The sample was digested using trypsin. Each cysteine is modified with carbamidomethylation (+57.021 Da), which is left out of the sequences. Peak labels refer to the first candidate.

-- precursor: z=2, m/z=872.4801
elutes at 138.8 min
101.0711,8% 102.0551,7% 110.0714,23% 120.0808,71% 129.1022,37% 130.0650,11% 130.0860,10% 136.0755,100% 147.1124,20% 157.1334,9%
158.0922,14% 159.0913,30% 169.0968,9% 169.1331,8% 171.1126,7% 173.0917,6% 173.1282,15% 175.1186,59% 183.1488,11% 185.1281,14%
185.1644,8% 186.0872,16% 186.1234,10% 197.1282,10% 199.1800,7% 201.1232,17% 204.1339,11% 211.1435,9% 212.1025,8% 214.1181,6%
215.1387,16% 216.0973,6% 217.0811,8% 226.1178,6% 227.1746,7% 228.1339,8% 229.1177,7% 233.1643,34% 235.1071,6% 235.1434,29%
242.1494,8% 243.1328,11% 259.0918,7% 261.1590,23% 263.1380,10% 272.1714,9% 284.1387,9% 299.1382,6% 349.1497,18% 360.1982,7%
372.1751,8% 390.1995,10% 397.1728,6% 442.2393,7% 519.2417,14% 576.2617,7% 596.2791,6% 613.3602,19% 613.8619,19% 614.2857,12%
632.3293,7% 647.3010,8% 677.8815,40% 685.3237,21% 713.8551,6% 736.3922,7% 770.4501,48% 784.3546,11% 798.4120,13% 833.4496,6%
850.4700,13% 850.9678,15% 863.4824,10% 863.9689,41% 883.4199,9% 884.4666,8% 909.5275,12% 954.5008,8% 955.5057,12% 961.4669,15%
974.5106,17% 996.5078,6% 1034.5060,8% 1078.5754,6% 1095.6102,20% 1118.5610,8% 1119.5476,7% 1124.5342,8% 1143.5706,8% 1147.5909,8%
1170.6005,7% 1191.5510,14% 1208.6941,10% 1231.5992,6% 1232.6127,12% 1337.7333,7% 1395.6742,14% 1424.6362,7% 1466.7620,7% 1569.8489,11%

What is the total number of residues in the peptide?
The peptide has 14 residues.

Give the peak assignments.
102.0551 imm E; 120.0808 imm F; 158.0922 y1-NH3; 159.0913 imm W; 175.1186 y1; 233.1643 a2; 261.1590 b2; 360.1982 y3; 372.1751 int LEE; 390.1995 b3; 442.2393 y4-NH3; 519.2417 b4; 613.3602 y10++; 613.8619 y10++ M+1; 632.3293 b5; 677.8815 y11++; 770.4501 y7; 863.9689 parent-NH3++; 909.5275 y8-NH3; 974.5106 b7; 1095.6102 y9-NH3; 1208.6941 y10-NH3; 1337.7333 y11-NH3; 1466.7620 y12-NH3; 1569.8489 b13

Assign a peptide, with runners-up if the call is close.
{"FLEELWRPLTVANR": "confident"}